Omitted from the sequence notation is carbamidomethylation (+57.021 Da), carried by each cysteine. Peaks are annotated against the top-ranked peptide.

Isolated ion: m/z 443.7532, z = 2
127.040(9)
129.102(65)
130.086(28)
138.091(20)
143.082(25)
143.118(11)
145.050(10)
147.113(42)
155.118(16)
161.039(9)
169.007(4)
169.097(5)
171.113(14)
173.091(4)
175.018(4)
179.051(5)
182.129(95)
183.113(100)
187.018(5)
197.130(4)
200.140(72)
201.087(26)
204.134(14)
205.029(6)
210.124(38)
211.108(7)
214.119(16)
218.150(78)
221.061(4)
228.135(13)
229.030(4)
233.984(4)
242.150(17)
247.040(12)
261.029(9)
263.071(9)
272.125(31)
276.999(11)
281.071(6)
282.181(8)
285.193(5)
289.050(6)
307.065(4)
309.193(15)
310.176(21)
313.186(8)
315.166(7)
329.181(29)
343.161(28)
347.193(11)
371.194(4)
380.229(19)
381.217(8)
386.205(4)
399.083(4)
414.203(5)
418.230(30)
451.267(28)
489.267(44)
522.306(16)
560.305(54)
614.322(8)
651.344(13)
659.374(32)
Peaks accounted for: y1 +K 147.113, y2 +A 218.150, y3 +E 347.193, y4 +A 418.230, y5 +A 489.267, y6 +A 560.305, y7 +V 659.374, b2 +QV 228.135, y1-H2O 129.102, y1-NH3 130.086, y3-H2O 329.181, b2-H2O 210.124, b2-NH3 211.108, b3-H2O 309.193, b3-NH3 310.176, b4-H2O 380.229, b4-NH3 381.217, b5-H2O 451.267, b6-H2O 522.306, b7-H2O 651.344, a2 200.140, internal AA 143.082, internal VA-CO 143.118, internal VA 171.113, internal AE-CO 173.091, internal AE 201.087, internal AAA 214.119, internal VAA 242.150, internal AAE 272.125, internal VAAA 313.186, internal AAAE 343.161
Leading candidate: QVVAAAEAK (confidence 99%)
Elemental formula: C38H67N11O13; Error: -0.2 ppm; Backbone bonds with an ion: 7 of 8; Stretches of unproven order: Q1-V2

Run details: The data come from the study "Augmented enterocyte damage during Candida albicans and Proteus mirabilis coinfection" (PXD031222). Organisms in this study: Candida albicans and Proteus mirabilis HI4320. Digestion protease: trypsin. Measured on Q Exactive HF.